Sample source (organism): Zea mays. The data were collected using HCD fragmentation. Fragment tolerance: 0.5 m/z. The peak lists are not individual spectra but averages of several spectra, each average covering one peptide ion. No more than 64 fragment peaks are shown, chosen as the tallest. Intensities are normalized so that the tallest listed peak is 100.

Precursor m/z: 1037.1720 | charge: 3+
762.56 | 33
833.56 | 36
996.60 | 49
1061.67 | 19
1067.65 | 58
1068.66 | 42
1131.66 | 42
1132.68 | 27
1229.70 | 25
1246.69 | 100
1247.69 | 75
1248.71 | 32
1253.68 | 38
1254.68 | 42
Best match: GPLEN(+0.98)LADHLADPVNNNAWAYATNFVPGK
Probability correct: 35%
Close rivals: GPLENLADHLADPVNN(+0.98)NAWAYATNFVPGK (confidence 15%); GPLENLADHLADPVN(+0.98)NNAWAYATNFVPGK (confidence 15%); GPLENLADHIADPVN(+0.98)NNAWAYATNFVPGK (confidence 15%)
Interpreted peaks (first sequence): {"y10": 1067.65, "y9": 996.60, "y10+i": 1068.66, "y11": 1253.68, "y8": 833.56, "y7": 762.56, "b12-H2O": 1229.70, "b10": 1061.67}